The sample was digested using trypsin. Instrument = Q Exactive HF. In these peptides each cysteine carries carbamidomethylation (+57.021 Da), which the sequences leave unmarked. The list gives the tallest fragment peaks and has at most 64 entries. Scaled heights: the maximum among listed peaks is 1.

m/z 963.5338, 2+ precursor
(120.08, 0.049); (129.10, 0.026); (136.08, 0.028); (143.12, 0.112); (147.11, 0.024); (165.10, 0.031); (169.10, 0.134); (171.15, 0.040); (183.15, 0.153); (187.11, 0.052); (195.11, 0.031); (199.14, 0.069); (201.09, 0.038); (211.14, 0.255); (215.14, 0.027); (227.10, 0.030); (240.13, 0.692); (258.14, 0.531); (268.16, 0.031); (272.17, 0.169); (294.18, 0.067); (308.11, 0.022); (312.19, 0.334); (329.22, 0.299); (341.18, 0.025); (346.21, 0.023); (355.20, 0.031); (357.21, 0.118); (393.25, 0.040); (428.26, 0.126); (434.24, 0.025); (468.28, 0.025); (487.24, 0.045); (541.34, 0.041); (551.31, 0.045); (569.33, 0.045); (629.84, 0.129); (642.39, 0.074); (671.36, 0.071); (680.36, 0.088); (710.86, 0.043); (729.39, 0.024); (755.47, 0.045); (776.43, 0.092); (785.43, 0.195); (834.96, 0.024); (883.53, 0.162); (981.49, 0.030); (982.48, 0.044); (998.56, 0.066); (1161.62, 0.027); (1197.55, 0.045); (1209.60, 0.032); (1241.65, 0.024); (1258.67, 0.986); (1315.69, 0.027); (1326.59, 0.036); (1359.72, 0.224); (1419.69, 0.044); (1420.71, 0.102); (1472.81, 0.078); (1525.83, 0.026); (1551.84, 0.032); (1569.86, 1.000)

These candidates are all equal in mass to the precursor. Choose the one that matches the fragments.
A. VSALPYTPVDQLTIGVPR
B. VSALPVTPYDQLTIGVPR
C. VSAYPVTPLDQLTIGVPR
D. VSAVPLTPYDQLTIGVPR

VSAVPLTPYDQLTIGVPR, listed as D.

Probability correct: 99%
Peaks accounted for: Imm-Y at 136.08; b2-18 at 169.10; PL-28 internal at 183.15; b2 at 187.11; PL internal at 211.14; LT internal at 215.14; b3-18 at 240.13; b3 at 258.14; AVP internal at 268.16; y2 at 272.17; PLT-18 internal at 294.18; PLT internal at 312.19; a4 at 329.22; SAVP internal at 355.20; b4 at 357.21; y4 at 428.26; y5 at 541.34; y11^2 at 629.84; y6 at 642.39; y12-18^2 at 671.36; y12^2 at 680.36; y7 at 755.47; y14-18^2 at 776.43; y14^2 at 785.43; y15^2 at 834.96; y8 at 883.53; y9 at 998.56; y10 at 1161.62; y11-17 at 1241.65; y11 at 1258.67; y12 at 1359.72; y13 at 1472.81; y14-18 at 1551.84; y14 at 1569.86